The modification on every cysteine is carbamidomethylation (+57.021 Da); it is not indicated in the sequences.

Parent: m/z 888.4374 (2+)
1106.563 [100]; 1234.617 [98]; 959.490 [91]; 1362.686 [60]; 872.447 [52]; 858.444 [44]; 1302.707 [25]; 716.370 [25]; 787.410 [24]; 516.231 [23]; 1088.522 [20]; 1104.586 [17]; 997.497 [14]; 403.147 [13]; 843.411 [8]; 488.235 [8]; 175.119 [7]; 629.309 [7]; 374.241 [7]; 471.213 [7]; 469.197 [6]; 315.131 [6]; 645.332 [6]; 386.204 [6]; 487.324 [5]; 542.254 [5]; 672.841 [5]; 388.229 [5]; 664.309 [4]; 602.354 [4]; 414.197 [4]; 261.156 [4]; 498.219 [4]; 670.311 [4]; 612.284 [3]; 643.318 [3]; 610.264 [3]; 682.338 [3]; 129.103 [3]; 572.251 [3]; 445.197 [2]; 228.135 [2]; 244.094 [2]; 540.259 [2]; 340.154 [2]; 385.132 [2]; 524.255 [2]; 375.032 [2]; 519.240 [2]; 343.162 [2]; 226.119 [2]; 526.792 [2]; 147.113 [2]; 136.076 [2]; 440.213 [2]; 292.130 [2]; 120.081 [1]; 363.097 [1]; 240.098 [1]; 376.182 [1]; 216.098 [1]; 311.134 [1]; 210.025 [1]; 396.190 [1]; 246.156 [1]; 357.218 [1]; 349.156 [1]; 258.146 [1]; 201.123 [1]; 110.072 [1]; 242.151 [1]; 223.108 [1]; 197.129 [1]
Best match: AAGDVQQFTAAAQEAAAR
Estimated probability: 99%
Could also be: none
Calculated mass: 1774.8598 Da; Matched intensity: 63%; Backbone bonds with an ion: 12 of 17; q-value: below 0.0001; From protein: Glyceraldehyde-3-phosphate dehydrogenase (BN1205_016300, V5BMS8); Taxon: Toxoplasma gondii; Measured neutral mass: 1774.860 Da; Stretches of unproven order: A1-D4, Q13-E14
Assigned peaks: 120.081 is F immonium, 175.119 is y1+, 228.135 is int. VQ, 244.094 is int. AGD, 246.156 is y2+, 315.131 is b4+, 343.162 is int. DVQ, 386.204 is a5+, 388.229 is y4+, 396.190 is b5-H2O+, 414.197 is b5+, 542.254 is b6+, 645.332 is y6+, 670.311 is b7+, 672.841 is y13-H2O++, 716.370 is y7+, 787.410 is y8+, 858.444 is y9+, 959.490 is y10+, 1106.563 is y11+, 1234.617 is y12+, 1362.686 is y13+

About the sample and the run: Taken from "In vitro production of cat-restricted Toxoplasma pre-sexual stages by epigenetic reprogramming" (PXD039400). Species listed for the study: Homo sapiens and Toxoplasma gondii RH. Experimental condition: strain: RH AP2XII-1 mAID / AP2XI-2 mAID; material: infected human foreskin fibroblast cells; genotype: AP2XII-1 and AP2XI-2 conditional double knockdown (auxin-inducible degron); treatment: indole-3-acetic acid (AP2 depletion); time: 48 h; medium: DMEM with 10% fetal bovine serum. Peptides were produced with trypsin as the protease. Data acquired on Q Exactive HF.